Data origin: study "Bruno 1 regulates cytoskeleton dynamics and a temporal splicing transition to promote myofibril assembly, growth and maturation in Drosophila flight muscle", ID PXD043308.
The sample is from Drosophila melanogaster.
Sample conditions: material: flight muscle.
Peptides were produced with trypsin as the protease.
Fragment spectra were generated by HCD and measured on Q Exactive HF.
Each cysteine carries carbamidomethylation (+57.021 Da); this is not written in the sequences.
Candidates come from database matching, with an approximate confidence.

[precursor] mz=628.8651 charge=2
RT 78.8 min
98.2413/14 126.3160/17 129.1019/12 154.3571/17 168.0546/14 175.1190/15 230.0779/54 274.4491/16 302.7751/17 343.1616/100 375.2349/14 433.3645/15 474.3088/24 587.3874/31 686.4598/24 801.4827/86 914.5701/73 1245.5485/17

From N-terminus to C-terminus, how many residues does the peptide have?
Residues: 11.

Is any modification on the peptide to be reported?
None to report.

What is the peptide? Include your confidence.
{"NDLIDVLVSLR": 0.99}

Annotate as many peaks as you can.
175.12 → y1
375.23 → y3
474.31 → y4
587.39 → y5
686.46 → y6
801.48 → y7
914.57 → y8
230.08 → b2
343.16 → b3

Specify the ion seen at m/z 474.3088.
What appears at m/z 474.3088 is y4, namely the last 4 residues (VSLR), charge 1+.

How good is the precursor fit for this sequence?
Error +1.6 ppm vs. calculated m/z 628.8641.